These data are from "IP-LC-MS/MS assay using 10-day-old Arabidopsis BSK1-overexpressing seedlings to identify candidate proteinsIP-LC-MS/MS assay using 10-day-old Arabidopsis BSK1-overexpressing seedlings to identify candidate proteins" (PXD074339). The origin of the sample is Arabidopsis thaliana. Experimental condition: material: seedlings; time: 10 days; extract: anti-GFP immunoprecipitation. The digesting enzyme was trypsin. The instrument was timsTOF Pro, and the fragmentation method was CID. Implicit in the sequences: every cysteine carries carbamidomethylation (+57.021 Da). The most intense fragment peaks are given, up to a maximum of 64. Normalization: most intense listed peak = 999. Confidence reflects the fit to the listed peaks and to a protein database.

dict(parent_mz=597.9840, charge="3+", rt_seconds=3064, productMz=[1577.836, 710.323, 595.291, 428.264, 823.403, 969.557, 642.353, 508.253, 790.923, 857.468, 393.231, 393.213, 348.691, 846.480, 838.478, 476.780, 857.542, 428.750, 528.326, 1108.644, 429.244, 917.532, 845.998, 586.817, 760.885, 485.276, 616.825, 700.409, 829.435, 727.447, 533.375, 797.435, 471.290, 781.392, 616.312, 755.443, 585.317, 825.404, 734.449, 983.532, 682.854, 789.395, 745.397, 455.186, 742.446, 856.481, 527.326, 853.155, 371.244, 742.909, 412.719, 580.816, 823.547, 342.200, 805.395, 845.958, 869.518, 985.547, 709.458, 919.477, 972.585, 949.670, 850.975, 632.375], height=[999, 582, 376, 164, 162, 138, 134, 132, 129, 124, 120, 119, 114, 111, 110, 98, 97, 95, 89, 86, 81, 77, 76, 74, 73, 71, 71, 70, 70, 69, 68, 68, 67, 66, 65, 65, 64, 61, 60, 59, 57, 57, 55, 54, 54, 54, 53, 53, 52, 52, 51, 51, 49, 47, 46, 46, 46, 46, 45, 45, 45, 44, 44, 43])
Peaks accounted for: 393.231 y3 +FAR | 508.253 y4 +D | 595.291 y5 +S | 710.323 y6 +D | 823.403 y7 +L | 682.854 y12^2 | 760.885 y13^2 +R | 1577.836 y14 +G | 789.395 y14^2 | 845.958 y15^2 +I | 428.264 b4 | 856.481 b8 | 428.750 b8^2 | 969.557 b9 +L | 485.276 b9^2 | 805.395 y7-H2O | 919.477 y8-NH3 | 838.478 b8-H2O | 476.780 b9-NH3^2
Likeliest peptide: TIGRPPFSLLDSDFAR, 99%
Chemical formula: C81H126N22O24
Calculated monoisotopic mass: 1790.9315 Da
Explained intensity: 52%
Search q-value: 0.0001
Residues whose order the peaks leave open: P5-S8, F14-R16